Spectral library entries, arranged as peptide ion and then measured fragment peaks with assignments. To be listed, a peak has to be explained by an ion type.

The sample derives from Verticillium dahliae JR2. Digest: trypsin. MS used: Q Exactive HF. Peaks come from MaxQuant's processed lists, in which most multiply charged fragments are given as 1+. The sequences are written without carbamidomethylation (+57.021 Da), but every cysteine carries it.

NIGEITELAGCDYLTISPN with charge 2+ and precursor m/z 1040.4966
157.098 12 internal SP-CO
185.092 14 internal SP
187.145 2 internal IT-CO
200.140 8 a2
213.088 12 y2-NH3
215.139 2 internal IT
228.133 7 b2
230.114 100 y2
300.119 3 y3-NH3
300.155 2 internal IGE
317.146 53 y3
333.087 2 internal GCD
344.183 1 internal EIT
404.123 2 internal AGCD
414.195 10 b4
527.283 4 b5
628.334 1 b6
739.363 5 b7-H2O
740.348 4 b7-NH3
757.372 5 b7
853.426 5 b8-NH3
870.460 7 b8
924.465 5 b9-NH3
941.485 8 b9
998.525 2 b10
1273.571 7 b12
1419.599 1 b13-NH3
1436.625 6 b13
1632.757 4 b15-H2O
Match confidence: very high